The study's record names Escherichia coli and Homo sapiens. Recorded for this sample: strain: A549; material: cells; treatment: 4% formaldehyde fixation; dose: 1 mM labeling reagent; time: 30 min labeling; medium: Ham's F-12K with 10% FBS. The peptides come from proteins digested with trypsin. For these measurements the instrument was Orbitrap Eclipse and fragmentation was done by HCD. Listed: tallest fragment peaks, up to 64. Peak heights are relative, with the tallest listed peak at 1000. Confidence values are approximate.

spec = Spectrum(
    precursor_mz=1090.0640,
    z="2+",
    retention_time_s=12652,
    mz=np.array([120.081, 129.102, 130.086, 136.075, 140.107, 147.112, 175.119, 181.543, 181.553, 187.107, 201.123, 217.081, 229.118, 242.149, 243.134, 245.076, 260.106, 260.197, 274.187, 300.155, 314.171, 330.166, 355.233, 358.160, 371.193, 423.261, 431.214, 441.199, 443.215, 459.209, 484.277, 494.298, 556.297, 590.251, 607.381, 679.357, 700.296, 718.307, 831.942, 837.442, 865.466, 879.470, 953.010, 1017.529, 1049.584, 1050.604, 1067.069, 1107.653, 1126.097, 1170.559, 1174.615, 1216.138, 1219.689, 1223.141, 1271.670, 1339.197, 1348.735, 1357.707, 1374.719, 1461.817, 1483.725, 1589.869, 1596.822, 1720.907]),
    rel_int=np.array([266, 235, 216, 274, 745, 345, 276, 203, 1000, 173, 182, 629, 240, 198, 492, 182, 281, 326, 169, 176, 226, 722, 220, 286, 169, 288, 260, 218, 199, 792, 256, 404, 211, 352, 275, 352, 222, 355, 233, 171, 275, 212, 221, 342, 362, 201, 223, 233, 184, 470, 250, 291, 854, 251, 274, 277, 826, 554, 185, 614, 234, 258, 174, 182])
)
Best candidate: TDLEMQIEGLK[Propionyl]EELAYLK
Match probability: 90%
Modified residues: propionylation on K11; Calculated monoisotopic mass: 2178.1130 Da; Source protein: Keratin, type I cytoskeletal 19 (KRT19, P08727); Precursor neutral mass: 2178.113 Da
What each peak is: y1-H2O (129.102), y1-NH3 (130.086), Y immonium (136.075), y1 (147.112), internal-DL-CO (201.123), b2 (217.081), internal-DL (229.118), internal-QI (242.149), internal-LE (243.134), internal-MQ (260.106), y2 (260.197), internal-IEG (300.155), internal-K[Propionyl]E (314.171), b3 (330.166), internal-GLK[Propionyl] (355.233), internal-DLE (358.160), internal-QIE (371.193), y3 (423.261), a4 (431.214), b4-H2O (441.199), internal-K[Propionyl]EE (443.215), b4 (459.209), internal-EGLK[Propionyl] (484.277), y4 (494.298), internal-LK[Propionyl]EE (556.297), b5 (590.251), y5 (607.381), b6-H2O (700.296), b6 (718.307), y7 (865.466), y8 (1049.584), y10 (1219.689), y11 (1348.735), y12 (1461.817), y13 (1589.869), y14 (1720.907)